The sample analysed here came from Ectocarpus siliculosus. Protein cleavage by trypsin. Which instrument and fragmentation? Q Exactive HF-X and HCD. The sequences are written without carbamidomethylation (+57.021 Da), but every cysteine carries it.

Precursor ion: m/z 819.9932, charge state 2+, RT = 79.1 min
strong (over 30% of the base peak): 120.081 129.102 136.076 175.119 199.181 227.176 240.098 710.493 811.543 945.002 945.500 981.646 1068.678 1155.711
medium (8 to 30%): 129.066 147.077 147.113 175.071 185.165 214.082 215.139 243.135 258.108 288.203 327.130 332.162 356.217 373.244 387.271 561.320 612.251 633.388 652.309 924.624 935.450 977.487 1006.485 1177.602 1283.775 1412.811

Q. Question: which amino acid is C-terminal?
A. Arginine [R].

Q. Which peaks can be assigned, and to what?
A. y1 +R at 175.12; y2 +I at 288.20; y3 +V at 387.27; y6 +PIL at 710.49; y7 +T at 811.54; y8 +L at 924.62; y9 +G at 981.65; y10 +S at 1068.68; y11 +S at 1155.71; y12 +Q at 1283.78; y13 +E at 1412.81; b2 +LI at 227.18; b3 +E at 356.22; y12-H2O²⁺ at 633.39; a2 at 199.18; internal SS-CO at 147.08; internal SS at 175.07; internal LT at 215.14; internal EQ-H2O at 240.10; internal IE at 243.14; internal EQ at 258.11

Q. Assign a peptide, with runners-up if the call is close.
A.
* LIEQSSGLTPILVIR	0.99

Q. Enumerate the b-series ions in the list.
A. b2 and b3.

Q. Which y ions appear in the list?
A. y1, y2, y3, y6, y7, y8, y9, y10, y11, y12 and y13.

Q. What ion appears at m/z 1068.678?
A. Ion y10 is the peak at m/z 1068.678: the last 10 residues (SGLTPILVIR), charge 1+.

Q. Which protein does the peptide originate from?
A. GDP-mannose 6-dehydrogenase (ALGD2, D7FM80), residues 95 to 109.